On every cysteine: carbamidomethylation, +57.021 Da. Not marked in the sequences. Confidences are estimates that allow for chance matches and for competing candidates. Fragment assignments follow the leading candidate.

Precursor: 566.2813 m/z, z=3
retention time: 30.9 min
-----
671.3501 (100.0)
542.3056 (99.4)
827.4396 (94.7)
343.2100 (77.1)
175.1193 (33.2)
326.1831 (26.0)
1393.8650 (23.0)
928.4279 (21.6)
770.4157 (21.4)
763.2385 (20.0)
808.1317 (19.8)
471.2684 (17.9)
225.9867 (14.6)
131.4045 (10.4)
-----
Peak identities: 175.12 -> y1 +R | 343.21 -> y3 +PA | 471.27 -> y4 +Q | 542.31 -> y5 +A | 671.35 -> y6 +E | 770.42 -> y7 +V | 827.44 -> y8 +G | 326.18 -> y3-NH3
Leading candidate: EGTPGGTAQAGVEAQPAR 0.90
Modified residues: none | Monoisotopic mass: 1695.8176 Da | Mass error: +2.6 ppm | Intensity explained: 81% | Bonds covered: 7 of 17 | From protein: Ryanodine receptor 1 (Ryr1, E9PZQ0) | Position in protein: 1356-1373 | Neutral mass: 1695.822 Da | Residues the ladder does not order: E1-A10, P16-A17

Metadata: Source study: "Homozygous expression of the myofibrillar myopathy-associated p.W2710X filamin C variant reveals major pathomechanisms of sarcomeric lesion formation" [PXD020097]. The sample was obtained from Mus musculus. Proteins were digested with trypsin. The instrument in this experiment was Q Exactive.